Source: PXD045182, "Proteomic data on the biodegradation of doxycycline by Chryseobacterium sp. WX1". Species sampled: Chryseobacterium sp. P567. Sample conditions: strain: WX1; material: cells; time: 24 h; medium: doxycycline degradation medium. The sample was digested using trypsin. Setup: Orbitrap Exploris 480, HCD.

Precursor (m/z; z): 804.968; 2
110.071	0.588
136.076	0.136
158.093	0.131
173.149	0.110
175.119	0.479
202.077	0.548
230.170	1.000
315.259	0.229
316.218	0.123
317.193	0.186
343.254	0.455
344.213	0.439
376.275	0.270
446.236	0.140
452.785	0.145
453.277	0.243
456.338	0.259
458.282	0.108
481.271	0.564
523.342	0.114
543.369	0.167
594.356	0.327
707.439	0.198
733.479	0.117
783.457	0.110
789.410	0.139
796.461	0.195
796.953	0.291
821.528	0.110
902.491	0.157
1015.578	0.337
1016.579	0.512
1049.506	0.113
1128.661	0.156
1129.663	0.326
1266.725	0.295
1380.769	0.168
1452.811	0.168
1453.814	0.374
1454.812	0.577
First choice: [+229.1629]-NHILLTLEEAAR
Assignment confidence: 99%
Mods: a TMT 6/10/11-plex tag on the N-terminus; Elemental formula: C68[13C]4H122N19[15N]O21; Monoisotopic mass: 1607.9198 Da; Share of listed intensity explained: 47%; Backbone bonds with an ion: 8 of 11; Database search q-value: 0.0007; Stretches of unproven order: T6-E8
Peaks accounted for:
- immonium H, 110.07
- y1-NH3, 158.09
- y1, 175.12
- intact tag, 230.17
- a1, 316.22
- y3, 317.19
- b1, 344.21
- y4, 446.24
- a2, 453.28
- b2, 481.27
- b3, 594.36
- b4, 707.44
- y7, 789.41
- y8, 902.49
- y9, 1015.58
- y10, 1128.66